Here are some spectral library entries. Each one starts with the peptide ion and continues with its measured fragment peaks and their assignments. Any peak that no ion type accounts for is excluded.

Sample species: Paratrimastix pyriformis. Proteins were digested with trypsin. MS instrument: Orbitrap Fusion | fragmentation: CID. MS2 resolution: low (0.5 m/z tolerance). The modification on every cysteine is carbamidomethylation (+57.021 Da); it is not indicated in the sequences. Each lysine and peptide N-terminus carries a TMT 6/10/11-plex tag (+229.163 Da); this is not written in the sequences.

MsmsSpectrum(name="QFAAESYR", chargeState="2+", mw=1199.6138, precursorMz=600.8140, data=[(175.06, 6, "y1"), (321.22, 7, "y2-NH3"), (330.32, 13, "a1"), (358.28, 33, "b1"), (425.20, 78, "y3"), (426.01, 6, "y3 13C"), (505.23, 23, "b2"), (548.21, 9, "a3"), (576.34, 27, "b3"), (591.91, 71, "prec-H2O++"), (625.19, 9, "y5"), (647.25, 31, "b4"), (696.29, 22, "y6"), (776.34, 100, "b5"), (843.31, 54, "y7"), (845.33, 20, "b6-H2O"), (863.48, 39, "b6"), (998.44, 7, "a7"), (1008.43, 14, "b7-H2O"), (1026.39, 17, "b7")])
Posterior probability: 99%